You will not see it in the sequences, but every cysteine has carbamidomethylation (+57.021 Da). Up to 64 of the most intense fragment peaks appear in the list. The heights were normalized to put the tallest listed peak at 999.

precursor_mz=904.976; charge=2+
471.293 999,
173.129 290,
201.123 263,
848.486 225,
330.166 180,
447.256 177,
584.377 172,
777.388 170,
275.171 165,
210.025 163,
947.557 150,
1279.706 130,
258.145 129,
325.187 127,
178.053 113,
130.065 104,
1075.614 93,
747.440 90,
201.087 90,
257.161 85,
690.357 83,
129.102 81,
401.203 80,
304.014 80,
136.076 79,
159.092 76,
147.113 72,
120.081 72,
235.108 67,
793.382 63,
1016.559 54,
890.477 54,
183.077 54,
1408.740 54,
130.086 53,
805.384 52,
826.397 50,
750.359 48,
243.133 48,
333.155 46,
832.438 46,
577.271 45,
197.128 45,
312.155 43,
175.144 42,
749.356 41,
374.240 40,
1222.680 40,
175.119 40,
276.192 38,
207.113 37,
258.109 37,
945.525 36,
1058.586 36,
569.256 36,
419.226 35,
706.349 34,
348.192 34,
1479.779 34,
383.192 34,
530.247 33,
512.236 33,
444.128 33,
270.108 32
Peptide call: SLEAEGFQVTYLPVQK - 0.99
PTMs: none
Bond coverage: 14 of 15
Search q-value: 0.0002
Measured neutral mass: 1807.937 Da
Fragment matches:
imm. F	120.081
y1-H2O	129.102
y1-NH3	130.086
imm. Y	136.076
y1	147.113
a2	173.129
EA-H2O internal	183.077
PV internal	197.128
EA internal	201.087
b2	201.123
LE internal	243.133
y2-H2O	257.161
AEG internal	258.109
y2-NH3	258.145
y2	275.171
b3-H2O	312.155
PVQ internal	325.187
b3	330.166
GFQ internal	333.155
y3	374.240
b4-H2O	383.192
b4	401.203
y4	471.293
b5-H2O	512.236
b5	530.247
b6-H2O	569.256
y5	584.377
y6	747.440
y7	848.486
y8	947.557
y9-NH3	1058.586
y9	1075.614
y10	1222.680
y11	1279.706
y12	1408.740
y13	1479.779

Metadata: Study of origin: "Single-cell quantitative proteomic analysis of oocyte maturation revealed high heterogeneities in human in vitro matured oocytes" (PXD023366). The sample is from Homo sapiens. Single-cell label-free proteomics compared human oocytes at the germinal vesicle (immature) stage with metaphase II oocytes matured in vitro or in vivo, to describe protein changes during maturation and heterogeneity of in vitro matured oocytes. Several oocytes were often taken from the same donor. The digesting enzyme was trypsin. Measured on Q Exactive HF (HCD).